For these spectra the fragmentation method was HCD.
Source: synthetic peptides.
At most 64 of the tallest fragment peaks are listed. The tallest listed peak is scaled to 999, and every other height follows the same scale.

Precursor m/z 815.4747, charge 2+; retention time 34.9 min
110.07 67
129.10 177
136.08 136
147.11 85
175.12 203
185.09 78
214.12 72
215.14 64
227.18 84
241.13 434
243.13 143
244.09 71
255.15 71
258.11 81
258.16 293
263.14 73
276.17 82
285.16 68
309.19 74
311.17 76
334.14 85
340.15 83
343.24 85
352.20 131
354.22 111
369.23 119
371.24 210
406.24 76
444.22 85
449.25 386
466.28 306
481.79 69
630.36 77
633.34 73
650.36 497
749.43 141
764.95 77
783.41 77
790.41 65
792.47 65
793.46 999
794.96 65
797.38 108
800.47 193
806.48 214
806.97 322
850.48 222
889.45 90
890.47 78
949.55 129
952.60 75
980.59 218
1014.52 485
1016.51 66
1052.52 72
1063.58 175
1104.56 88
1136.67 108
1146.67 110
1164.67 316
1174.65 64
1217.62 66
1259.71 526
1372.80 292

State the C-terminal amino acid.
Arginine (R).

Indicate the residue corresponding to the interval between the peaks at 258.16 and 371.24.
The observed gap, 113.08, agrees with the residue mass of leucine or isoleucine (L/I), 113.08.

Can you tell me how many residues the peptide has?
A total of 15 residues.

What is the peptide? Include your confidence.
TRLPVNVTVPSPPPR
Certainty: 0.99

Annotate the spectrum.
y1+ 175.12 | y3+ 369.23 | y4+ 466.28 | y6+ 650.36 | y7+ 749.43 | y8+ 850.48 | y9+ 949.55 | y10+ 1063.58 | y12+ 1259.71 | y12++ 630.36 | y13+ 1372.80 | y14++ 764.95 | b2+ 258.16 | b3+ 371.24 | b9+ 980.59 | b11+ 1164.67 | y2-NH3+ 255.15 | y3-NH3+ 352.20 | y4-NH3+ 449.25 | y6-NH3+ 633.34 | b2-NH3+ 241.13 | b3-NH3+ 354.22 | b9-H2O++ 481.79 | b11-H2O+ 1146.67 | a3+ 343.24 | a9+ 952.60 | p-H2O++ 806.48 | p-NH3++ 806.97 | int. PS 185.09 | int. VN 214.12 | int. PVN 311.17

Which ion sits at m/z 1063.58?
m/z 1063.58 = y10+; the last 10 residues (NVTVPSPPPR), charge 1+.

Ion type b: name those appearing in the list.
b2, b3, b9 and b11.